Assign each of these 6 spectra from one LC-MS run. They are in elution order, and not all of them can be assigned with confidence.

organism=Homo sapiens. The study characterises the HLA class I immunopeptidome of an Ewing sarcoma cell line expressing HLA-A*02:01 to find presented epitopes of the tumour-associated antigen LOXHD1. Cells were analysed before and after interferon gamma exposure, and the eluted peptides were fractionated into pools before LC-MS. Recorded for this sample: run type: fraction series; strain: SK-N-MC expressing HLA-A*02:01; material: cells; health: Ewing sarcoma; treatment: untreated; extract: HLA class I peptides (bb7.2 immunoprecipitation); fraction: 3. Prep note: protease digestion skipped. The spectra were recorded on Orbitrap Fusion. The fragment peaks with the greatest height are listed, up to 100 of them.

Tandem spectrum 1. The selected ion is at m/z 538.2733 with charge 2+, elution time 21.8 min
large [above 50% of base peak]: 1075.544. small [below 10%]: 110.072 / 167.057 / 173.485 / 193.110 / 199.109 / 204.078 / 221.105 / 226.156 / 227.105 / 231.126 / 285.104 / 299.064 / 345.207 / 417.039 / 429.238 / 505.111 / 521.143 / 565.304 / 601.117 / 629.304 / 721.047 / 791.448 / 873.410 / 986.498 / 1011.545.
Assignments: 429.238 y4, 791.448 y7, 285.104 b2, 873.410 b7, 986.498 b8, 221.105 b2-CH4SO, 629.304 b5-H2O, 1075.544 prec, 110.072 immonium H
Suggested sequence: HM(ox)PKHPELA
Chance of being right: 0.90
Other candidates: none close
Modified residues: oxidation on M2
Measured neutral mass: 1074.532 Da

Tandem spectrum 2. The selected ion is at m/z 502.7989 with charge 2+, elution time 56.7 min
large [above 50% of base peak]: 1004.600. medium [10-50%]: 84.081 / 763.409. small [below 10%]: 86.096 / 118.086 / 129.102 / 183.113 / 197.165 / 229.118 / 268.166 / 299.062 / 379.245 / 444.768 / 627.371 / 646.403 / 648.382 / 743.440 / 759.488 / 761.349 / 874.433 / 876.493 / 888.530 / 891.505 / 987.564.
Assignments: 648.382 y6, 763.409 y7, 876.493 y8, 84.081 immonium K-NH3, 86.096 immonium L/I
Suggested sequence: KLDGGVRFL
Chance of being right: 0.90
Other candidates: none close
Modified residues: none
Measured neutral mass: 1003.583 Da

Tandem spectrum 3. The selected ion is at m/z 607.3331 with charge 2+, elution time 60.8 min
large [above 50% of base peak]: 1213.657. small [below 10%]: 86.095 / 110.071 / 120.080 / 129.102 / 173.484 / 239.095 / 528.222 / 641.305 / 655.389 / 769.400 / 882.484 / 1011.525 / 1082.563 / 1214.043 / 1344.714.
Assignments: 769.400 b6, 882.484 b7, 1011.525 b8, 1082.563 b9, 1213.657 prec, 86.095 immonium L/I, 110.071 immonium H, 120.080 immonium F
Suggested sequence: KLFNEHIEAL
Chance of being right: 0.80
Other candidates: LQRDQQLEAL, probability 0.10
Measured neutral mass: 1212.652 Da

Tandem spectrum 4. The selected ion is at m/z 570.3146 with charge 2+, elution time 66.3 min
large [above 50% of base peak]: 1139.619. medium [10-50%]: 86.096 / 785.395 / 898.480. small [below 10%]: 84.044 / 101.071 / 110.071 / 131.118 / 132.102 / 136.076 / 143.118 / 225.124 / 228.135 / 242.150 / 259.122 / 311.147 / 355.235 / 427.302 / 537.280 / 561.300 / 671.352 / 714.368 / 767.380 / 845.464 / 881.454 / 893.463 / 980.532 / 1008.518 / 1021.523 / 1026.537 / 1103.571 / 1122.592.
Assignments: 132.102 y1, 671.352 y5, 785.395 y6, 898.480 y7, 1026.537 y8, 242.150 b2, 355.235 b3, 845.464 b7, 881.454 y7-NH3, 225.124 b2-NH3, 1139.619 prec, 228.135 internal LN, 84.044 immonium Q-NH3, 86.096 immonium L/I, 101.071 immonium Q, 136.076 immonium Y
Suggested sequence: IQLNGRYYL
Chance of being right: 0.99
Other candidates: none close
Modified residues: none
Measured neutral mass: 1138.615 Da

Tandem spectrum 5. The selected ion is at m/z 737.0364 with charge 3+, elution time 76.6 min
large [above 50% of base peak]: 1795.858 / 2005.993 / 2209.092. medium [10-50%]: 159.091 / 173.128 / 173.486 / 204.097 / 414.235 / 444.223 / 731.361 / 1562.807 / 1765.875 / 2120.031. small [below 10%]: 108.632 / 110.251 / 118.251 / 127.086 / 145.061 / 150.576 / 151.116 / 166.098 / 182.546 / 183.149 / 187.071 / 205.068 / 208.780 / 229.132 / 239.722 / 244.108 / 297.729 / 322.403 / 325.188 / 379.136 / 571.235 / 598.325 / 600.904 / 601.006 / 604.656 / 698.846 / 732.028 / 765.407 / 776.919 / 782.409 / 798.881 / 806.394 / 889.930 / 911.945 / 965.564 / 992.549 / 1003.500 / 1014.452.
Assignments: 204.097 y2, 414.235 y4, 598.325 y6, 1765.875 y18, 911.945 y19^2, 444.223 b4, 1014.452 b10, 806.394 b16^2, 1795.858 b18, 2005.993 b20, 1003.500 b20^2, 2120.031 b21, 187.071 y2-NH3, 173.128 a2, 731.361 prec-NH3^3, 2209.092 prec, 244.108 internal WG, 325.188 internal PIN, 571.235 internal PPSSSD, 159.091 immonium W
Suggested sequence: SLWGPPSSSDPRGISSPSPINA
Chance of being right: 0.90
Other candidates: none close
Modified residues: none
Measured neutral mass: 2208.087 Da

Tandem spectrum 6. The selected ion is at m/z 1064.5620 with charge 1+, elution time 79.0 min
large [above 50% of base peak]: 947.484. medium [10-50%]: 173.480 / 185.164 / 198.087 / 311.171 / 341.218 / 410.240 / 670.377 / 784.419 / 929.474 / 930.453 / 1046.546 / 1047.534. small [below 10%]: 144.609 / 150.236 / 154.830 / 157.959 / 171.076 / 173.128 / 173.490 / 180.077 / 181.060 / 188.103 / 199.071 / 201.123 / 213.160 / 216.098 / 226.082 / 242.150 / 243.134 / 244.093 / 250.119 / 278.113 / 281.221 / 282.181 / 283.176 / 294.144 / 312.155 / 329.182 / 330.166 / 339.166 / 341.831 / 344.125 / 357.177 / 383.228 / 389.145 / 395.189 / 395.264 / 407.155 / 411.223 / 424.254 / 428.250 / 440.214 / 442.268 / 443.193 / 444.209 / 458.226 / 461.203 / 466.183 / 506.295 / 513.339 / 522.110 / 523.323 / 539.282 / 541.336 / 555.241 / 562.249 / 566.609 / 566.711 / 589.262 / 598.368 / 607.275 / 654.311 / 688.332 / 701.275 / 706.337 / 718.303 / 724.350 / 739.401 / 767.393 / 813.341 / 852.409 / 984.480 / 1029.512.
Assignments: 395.189 y3, 724.350 y6, 852.409 y7, 213.160 b2, 341.218 b3, 428.250 b4, 541.336 b5, 670.377 b6, 784.419 b7, 947.484 b8, 706.337 y6-H2O, 410.240 b4-H2O, 411.223 b4-NH3, 523.323 b5-H2O, 767.393 b7-NH3, 929.474 b8-H2O, 930.453 b8-NH3, 185.164 a2, 513.339 a5, 1046.546 prec-H2O, 1047.534 prec-NH3, 173.128 internal SI-CO, 188.103 internal QS-CO, 198.087 internal QS-H2O, 201.123 internal SI, 216.098 internal QS, 226.082 internal EN-H2O, 242.150 internal LQ, 243.134 internal IE, 244.093 internal EN, 250.119 internal NY-CO, 278.113 internal NY, 311.171 internal LQS-H2O, 312.155 internal SIE-H2O, 329.182 internal LQS, 330.166 internal SIE, 339.166 internal IEN-H2O, 357.177 internal IEN, 389.145 internal ENY-H2O, 407.155 internal ENY, 442.268 internal LQSI, 444.209 internal SIEN, 458.226 internal QSIE
Suggested sequence: VLQSIENYV
Chance of being right: 0.99
Other candidates: none close
Modified residues: none
Measured neutral mass: 1063.555 Da